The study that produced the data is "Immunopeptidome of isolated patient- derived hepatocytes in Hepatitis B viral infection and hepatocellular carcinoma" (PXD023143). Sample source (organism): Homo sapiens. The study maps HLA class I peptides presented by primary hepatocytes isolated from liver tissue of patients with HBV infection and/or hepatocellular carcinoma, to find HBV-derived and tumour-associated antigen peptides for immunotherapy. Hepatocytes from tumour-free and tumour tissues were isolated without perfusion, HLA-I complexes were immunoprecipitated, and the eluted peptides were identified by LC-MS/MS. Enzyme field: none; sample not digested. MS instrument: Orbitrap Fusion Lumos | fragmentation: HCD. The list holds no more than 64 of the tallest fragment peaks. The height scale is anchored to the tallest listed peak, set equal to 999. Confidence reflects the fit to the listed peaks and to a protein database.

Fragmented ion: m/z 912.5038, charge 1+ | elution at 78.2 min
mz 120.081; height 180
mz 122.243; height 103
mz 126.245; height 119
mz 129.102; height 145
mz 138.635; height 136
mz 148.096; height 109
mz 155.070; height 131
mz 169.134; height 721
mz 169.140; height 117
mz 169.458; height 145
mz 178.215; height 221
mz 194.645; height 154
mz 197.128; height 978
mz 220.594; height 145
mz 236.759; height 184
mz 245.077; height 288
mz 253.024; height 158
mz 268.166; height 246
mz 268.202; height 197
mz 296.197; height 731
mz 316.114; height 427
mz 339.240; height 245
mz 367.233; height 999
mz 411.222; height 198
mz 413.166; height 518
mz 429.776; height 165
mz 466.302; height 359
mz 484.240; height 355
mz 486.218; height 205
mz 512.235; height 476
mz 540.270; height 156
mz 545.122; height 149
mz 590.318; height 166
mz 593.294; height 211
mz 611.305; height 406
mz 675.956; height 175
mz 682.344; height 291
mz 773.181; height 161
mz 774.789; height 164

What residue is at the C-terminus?
Leucine or isoleucine [L/I].

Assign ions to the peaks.
b2: 245.077
b3: 316.114
b4: 413.166
b5: 512.235
b6: 611.305
b7: 682.344
b6-H2O: 593.294
a5: 484.240
internal APV: 268.166
internal PVV: 296.197
internal APVV: 367.233
internal PVVAV: 466.302

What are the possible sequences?
DEAPVVAVL
Probability correct: 99%

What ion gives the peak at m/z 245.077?
The signal at m/z 245.077 corresponds to b2, namely the first 2 residues (DE), charge 1+.